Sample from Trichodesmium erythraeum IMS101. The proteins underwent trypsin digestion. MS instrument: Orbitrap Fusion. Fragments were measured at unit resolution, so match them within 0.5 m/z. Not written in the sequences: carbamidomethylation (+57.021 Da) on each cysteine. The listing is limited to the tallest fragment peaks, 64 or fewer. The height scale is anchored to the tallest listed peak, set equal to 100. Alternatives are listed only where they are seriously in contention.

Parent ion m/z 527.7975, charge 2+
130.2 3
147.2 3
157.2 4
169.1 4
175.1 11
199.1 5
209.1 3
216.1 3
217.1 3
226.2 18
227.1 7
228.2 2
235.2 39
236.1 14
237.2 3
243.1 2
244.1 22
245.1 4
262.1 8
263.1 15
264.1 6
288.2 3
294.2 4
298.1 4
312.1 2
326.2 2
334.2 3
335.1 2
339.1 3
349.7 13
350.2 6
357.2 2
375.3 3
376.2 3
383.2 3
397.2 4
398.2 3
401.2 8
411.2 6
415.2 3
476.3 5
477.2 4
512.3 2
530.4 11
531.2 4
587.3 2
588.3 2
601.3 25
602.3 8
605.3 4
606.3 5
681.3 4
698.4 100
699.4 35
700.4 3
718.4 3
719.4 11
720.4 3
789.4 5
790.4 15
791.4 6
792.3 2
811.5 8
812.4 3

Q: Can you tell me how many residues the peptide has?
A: Residue count: 9.

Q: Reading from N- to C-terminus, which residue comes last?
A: Arginine (R)

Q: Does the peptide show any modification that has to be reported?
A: Modifications to report: none.

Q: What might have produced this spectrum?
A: ENLPAELIR (very high)

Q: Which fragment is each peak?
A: 157.2: y1-H2O, 175.1: y1, 216.1: a2, 226.2: b2-H2O, 244.1: b2, 288.2: y2, 339.1: b3-H2O, 349.7: y6++, 357.2: b3, 401.2: y3, 512.3: y4-H2O, 530.4: y4, 531.2: y4 isotope, 601.3: y5, 602.3: y5 isotope, 681.3: y6-NH3, 698.4: y6, 699.4: y6 isotope, 811.5: y7, 812.4: y7 isotope

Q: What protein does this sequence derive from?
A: Phosphomethylpyrimidine synthase (thiC, Q111Z9), residues 37 to 45.

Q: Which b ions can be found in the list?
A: b2 and b3.

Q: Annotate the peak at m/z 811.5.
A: m/z 811.5 is y7: the last 7 residues (LPAELIR), charge 1+.